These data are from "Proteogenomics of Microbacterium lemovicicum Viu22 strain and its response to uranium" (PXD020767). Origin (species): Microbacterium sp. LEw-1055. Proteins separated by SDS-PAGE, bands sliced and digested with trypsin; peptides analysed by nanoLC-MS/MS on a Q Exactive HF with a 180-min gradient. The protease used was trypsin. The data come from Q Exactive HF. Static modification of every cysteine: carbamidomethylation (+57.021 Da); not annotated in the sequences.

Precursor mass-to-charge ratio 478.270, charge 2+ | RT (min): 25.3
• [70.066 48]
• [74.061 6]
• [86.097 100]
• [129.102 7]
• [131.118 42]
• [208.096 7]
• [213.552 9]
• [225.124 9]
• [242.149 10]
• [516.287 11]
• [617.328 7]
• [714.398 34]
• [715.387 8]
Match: LQPTGAGVGR
Estimated confidence: 90%
Molecular formula: C40H70N14O13; Calculated monoisotopic mass: 954.5247 Da; Explained intensity: 75%; Bonds covered: 3 of 9; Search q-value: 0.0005; Protein: Phosphoglucosamine mutase (glmM, A0A147EV38); Observed mass: 954.525 Da; Order not fixed by the main ion series: L1-Q2, G5-R10
Ion assignments:
- immonium P, 70.066
- immonium T, 74.061
- immonium L/I, 86.097
- b2-NH3, 225.124
- b2, 242.149
- y6, 516.287
- y7, 617.328
- y8, 714.398